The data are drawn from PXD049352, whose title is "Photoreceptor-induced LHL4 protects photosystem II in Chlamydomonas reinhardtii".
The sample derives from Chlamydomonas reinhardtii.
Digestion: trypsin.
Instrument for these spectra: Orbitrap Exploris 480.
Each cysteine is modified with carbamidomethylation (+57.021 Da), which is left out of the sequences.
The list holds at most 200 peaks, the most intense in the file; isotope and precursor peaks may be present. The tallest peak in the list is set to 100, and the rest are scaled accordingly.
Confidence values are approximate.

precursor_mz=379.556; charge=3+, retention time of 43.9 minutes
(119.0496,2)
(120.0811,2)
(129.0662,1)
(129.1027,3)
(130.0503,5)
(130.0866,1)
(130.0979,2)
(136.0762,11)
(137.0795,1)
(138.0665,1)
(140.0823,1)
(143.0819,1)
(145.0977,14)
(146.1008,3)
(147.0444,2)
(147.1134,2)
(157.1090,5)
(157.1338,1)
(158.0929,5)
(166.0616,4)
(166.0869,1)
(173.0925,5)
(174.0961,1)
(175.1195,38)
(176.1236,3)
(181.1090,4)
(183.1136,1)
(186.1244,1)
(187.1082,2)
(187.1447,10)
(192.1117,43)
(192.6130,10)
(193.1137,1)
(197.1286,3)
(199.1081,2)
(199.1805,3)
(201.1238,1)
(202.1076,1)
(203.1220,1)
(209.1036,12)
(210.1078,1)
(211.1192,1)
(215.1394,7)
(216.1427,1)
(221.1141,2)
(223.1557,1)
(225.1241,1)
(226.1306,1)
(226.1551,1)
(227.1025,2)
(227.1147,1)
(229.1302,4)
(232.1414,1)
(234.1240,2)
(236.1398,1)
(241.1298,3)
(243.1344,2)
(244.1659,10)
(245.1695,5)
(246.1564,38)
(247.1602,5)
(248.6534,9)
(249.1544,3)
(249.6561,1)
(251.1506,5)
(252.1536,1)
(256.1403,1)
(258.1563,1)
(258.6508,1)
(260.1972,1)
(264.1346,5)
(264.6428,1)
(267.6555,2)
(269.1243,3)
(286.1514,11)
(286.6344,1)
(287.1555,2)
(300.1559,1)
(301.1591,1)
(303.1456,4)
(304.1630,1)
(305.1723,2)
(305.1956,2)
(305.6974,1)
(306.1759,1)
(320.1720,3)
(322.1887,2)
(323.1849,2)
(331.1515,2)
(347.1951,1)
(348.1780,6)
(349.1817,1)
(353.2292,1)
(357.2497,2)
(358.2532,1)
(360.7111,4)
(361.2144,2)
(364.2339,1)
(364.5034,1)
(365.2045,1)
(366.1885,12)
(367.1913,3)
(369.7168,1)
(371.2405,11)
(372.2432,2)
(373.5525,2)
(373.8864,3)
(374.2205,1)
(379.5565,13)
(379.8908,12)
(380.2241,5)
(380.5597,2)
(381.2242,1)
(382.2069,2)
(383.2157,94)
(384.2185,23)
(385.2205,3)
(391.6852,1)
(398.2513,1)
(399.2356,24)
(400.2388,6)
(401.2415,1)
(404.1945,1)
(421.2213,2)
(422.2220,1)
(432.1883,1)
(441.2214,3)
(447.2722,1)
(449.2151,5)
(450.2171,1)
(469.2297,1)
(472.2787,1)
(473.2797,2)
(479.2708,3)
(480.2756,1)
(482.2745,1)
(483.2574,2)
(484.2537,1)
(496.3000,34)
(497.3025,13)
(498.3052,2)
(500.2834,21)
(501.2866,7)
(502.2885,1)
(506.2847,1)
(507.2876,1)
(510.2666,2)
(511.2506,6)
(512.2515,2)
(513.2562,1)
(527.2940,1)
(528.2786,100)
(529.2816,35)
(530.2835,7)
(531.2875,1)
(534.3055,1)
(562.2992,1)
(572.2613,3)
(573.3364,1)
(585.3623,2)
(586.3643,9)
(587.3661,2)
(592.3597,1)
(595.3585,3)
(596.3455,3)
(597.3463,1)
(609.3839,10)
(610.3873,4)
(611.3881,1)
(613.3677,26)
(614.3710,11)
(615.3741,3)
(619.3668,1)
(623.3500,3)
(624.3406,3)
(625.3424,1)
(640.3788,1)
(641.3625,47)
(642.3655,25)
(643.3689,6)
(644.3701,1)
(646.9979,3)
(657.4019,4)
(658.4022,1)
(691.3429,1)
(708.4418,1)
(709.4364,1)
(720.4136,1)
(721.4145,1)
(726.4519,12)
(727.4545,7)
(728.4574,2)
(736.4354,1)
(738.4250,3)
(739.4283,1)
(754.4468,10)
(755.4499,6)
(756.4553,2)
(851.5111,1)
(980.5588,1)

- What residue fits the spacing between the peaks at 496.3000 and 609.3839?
  The peaks are 113.0839 apart, matching leucine or isoleucine (L/I) with residue mass 113.0841.

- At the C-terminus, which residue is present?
  R = arginine.

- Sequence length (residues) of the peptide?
  Length: 9 residues.

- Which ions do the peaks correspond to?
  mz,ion
175.1195,y1+ +R
246.1564,y2+ +A
383.2157,y3+ +H
192.1117,y3++
496.3000,y4+ +I
248.6534,y4++
609.3839,y5+ +L
305.1956,y5++
738.4250,y6+ +E
369.7168,y6++
851.5111,y7+ +L
980.5588,y8+ +E
286.1514,b2+ +RE
399.2356,b3+ +L
528.2786,b4+ +E
264.6428,b4++
641.3625,b5+ +L
754.4468,b6+ +I
157.1090,y1-H2O+
158.0929,y1-NH3+
229.1302,y2-NH3+
365.2045,y3-H2O+
366.1885,y3-NH3+
479.2708,y4-NH3+
592.3597,y5-NH3+
720.4136,y6-H2O+
360.7111,y6-H2O++
269.1243,b2-NH3+
382.2069,b3-NH3+
510.2666,b4-H2O+
511.2506,b4-NH3+
623.3500,b5-H2O+
624.3406,b5-NH3+
736.4354,b6-H2O+
258.1563,a2+
371.2405,a3+
500.2834,a4+
613.3677,a5+
726.4519,a6+
373.5525,parent-H2O+++
379.5565,parent+++
181.1090,internal HA-CO
209.1036,internal HA
215.1394,internal EL-CO
223.1557,internal IH-CO
225.1241,internal EL-H2O
243.1344,internal EL
251.1506,internal IH
322.1887,internal IHA
364.2339,internal LIH
176.1236,y1+ M+1
192.6130,y3++ M+1
193.1137,y3++ M+2
210.1078,internal HA M+1
216.1427,internal EL-CO M+1
247.1602,y2+ M+1
249.1544,y4++ M+1
249.6561,y4++ M+2
252.1536,internal IH M+1
287.1555,b2+ M+1
305.6974,y5++ M+1
361.2144,y6-H2O++ M+1
367.1913,y3-NH3+ M+1
372.2432,a3+ M+1
373.8864,parent-H2O+++ M+1
374.2205,parent-H2O+++ M+2
379.8908,parent+++ M+1
380.2241,parent+++ M+2
380.5597,parent+++ M+3
384.2185,y3+ M+1
385.2205,y3+ M+2
400.2388,b3+ M+1
401.2415,b3+ M+2
480.2756,y4-NH3+ M+1
497.3025,y4+ M+1
498.3052,y4+ M+2
501.2866,a4+ M+1
502.2885,a4+ M+2
512.2515,b4-NH3+ M+1
513.2562,b4-NH3+ M+2
529.2816,b4+ M+1
530.2835,b4+ M+2
531.2875,b4+ M+3
610.3873,y5+ M+1
611.3881,y5+ M+2
614.3710,a5+ M+1
615.3741,a5+ M+2
625.3424,b5-NH3+ M+1
642.3655,b5+ M+1
643.3689,b5+ M+2
644.3701,b5+ M+3
721.4145,y6-H2O+ M+1
727.4545,a6+ M+1
728.4574,a6+ M+2
739.4283,y6+ M+1
755.4499,b6+ M+1
756.4553,b6+ M+2

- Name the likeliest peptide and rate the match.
  RELELIHAR (99%)

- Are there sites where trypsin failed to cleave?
  1 found, after R1.